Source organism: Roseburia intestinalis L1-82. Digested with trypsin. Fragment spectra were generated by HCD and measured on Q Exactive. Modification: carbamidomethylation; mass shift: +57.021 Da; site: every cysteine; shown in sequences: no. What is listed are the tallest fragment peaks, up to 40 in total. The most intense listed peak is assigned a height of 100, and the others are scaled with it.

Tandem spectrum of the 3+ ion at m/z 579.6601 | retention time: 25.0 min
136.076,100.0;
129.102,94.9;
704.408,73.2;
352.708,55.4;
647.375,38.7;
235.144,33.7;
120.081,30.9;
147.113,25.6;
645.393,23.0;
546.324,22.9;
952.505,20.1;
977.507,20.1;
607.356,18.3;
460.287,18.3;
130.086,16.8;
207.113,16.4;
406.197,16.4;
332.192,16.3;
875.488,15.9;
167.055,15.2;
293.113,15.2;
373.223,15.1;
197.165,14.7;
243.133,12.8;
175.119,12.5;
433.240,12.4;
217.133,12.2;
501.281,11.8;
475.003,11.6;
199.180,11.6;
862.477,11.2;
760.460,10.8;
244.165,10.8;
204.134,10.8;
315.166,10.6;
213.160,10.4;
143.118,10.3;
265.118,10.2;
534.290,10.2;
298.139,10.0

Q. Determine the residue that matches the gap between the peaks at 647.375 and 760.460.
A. gap=113.085; residue=leucine or isoleucine (L/I); residue mass=113.084

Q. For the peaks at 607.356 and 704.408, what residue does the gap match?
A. A residue mass of 97.053, that of proline (P), matches the observed gap of 97.052.

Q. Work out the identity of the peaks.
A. 147.113 y1; 204.134 y2; 332.192 y3; 460.287 y4; 607.356 y5; 704.408 y6; 352.708 y6^2; 862.477 y8; 977.507 y9; 534.290 b4; 647.375 b5; 760.460 b6; 875.488 b7; 129.102 y1-H2O; 130.086 y1-NH3; 315.166 y3-NH3; 243.133 internal IE; 265.118 internal EY-CO; 293.113 internal EY; 373.223 internal PFK; 406.197 internal IEY; 501.281 internal PFKQ; 120.081 immonium F; 136.076 immonium Y

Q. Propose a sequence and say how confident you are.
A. KIEYIIDSAPFKQGK
Confidence: 0.99

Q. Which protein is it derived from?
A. Methyltransferase domain protein (ubiG_1, C7G9D6), residues 304 to 318.

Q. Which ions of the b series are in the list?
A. b4, b5, b6 and b7.

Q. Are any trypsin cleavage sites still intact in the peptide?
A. Yes, 2; the enzyme did not cut after K1 and K12.